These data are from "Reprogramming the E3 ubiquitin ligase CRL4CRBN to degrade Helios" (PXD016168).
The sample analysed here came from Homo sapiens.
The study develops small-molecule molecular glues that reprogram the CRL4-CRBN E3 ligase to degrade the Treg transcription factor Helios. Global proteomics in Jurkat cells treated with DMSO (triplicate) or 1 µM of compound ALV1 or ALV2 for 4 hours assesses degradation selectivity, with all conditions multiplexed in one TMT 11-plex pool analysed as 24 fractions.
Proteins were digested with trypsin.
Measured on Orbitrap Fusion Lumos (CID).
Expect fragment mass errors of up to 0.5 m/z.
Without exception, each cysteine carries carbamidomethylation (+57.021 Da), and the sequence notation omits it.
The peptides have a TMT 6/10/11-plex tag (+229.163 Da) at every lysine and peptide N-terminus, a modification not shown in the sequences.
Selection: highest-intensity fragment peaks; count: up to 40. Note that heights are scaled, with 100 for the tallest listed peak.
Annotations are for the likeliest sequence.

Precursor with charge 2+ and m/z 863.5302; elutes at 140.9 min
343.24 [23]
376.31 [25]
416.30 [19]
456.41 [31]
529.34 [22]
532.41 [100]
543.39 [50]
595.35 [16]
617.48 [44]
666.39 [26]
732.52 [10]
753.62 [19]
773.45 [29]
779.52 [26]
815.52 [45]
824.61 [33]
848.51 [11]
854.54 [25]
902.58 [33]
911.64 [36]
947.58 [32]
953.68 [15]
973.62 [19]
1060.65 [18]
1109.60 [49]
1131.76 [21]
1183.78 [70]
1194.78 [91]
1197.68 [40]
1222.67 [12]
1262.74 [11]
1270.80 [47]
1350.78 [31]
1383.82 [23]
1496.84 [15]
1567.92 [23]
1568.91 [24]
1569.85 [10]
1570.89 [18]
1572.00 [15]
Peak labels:
mz,ion
376.31,y1
532.41,y3
815.52,y6
902.58,y7
973.62,y8
1183.78,y10
1270.80,y11
1383.82,y12
343.24,b1
456.41,b2
543.39,b3
753.62,b5
824.61,b6
911.64,b7
1194.78,b10
1350.78,b12
854.54,prec-H2O++
Matches:
1. LISPLASPADGVK (99%)
Modifications: only the fixed ones
Formula: C73[13C]8H138N16[15N]2O22
Precursor mass error: +0.9 ppm
Matched intensity: 58%
Organism: Homo sapiens
Stretches of unproven order: P4-L5, P8-D10, G11-V12